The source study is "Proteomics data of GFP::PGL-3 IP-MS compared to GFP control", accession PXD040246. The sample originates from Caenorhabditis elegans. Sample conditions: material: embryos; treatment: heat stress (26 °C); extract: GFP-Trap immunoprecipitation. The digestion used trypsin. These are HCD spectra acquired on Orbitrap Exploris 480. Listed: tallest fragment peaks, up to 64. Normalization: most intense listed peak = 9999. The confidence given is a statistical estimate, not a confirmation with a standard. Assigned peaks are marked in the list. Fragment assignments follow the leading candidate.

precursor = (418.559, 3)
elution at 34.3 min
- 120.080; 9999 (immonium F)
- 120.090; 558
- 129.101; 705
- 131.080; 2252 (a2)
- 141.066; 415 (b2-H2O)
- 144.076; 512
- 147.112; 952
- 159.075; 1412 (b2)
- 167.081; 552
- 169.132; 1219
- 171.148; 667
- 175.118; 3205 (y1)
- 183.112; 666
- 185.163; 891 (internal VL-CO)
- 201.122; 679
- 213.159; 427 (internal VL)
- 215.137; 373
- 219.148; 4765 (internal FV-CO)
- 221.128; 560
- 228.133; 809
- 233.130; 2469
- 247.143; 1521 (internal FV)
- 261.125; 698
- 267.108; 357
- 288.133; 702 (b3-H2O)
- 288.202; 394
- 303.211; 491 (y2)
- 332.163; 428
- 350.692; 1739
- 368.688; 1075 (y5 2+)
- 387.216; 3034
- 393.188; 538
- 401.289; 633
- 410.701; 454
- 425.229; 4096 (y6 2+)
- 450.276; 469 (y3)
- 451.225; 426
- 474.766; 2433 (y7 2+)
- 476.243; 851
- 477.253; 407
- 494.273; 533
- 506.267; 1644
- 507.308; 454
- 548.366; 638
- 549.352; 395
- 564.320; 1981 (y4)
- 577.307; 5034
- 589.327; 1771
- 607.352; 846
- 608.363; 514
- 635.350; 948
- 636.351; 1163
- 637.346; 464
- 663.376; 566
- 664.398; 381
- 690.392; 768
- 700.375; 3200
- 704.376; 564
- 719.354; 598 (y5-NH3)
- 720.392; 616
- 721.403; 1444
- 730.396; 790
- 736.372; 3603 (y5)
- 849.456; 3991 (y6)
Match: GTFVLD[+57.0215]NFKR (strong, 90%)
Modifications: carbamidomethylation on D6 | Calculated monoisotopic mass: 1252.6564 Da | Bonds covered: 8 of 9 | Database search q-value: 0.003 | Source protein: Probable elongation factor 1-gamma (eef-1G, P54412) | Organism: Caenorhabditis elegans | Neutral mass: 1252.655 Da